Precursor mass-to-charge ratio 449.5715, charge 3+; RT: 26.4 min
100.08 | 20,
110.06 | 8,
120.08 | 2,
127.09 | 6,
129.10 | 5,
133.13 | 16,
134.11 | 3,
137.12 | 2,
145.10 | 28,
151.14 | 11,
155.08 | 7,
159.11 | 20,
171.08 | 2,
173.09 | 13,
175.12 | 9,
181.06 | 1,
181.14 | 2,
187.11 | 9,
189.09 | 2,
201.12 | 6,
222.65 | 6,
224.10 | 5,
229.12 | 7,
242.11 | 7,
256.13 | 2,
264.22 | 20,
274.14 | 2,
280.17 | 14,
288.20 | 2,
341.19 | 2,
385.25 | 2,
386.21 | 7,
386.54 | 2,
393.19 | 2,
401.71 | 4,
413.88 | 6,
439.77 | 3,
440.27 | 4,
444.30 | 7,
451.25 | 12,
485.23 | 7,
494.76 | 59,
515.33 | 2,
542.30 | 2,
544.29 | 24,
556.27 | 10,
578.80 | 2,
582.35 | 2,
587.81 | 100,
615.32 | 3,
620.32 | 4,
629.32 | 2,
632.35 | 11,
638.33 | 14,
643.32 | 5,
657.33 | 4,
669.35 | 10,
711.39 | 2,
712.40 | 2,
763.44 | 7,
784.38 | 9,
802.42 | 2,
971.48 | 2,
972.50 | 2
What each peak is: 175.12 = y1, 288.20 = y2, 444.30 = y3, 222.65 = y3^2, 280.17 = y4^2, 802.42 = y6, 401.71 = y6^2, 451.25 = y7^2, 494.76 = y8^2, 544.29 = y9^2, 587.81 = y10^2, 638.33 = y11^2, 173.09 = b2, 542.30 = y4-NH3, 657.33 = y5-NH3, 393.19 = y6-NH3^2, 971.48 = y8-NH3, 578.80 = y10-H2O^2, 629.32 = y11-H2O^2, 155.08 = b2-H2O, 242.11 = b3-H2O, 145.10 = a2, 159.11 = internal-SV-CO, 171.08 = internal-TS-H2O, 187.11 = internal-SV, 189.09 = internal-TS, 256.13 = internal-SVS-H2O, 274.14 = internal-SVS
Possible identities:
#1 ATSVSVQDDRIR 99%
Modified residues: none
Chemical formula: C54H95N19O21
Share of listed intensity explained: 63%
Cleavages seen: 10 of 11
From protein: DNA mismatch repair protein Msh3 (MSH3, P20585)
Location: 443-454
Protein's organism: Homo sapiens

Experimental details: Material from Homo sapiens was analysed. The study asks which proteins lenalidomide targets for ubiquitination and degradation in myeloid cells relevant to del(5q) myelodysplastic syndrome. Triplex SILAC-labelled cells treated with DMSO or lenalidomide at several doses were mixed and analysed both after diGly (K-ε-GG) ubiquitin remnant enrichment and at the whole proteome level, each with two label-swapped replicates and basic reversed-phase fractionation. Protease for the digest: trypsin. The peptide ions were fragmented by HCD.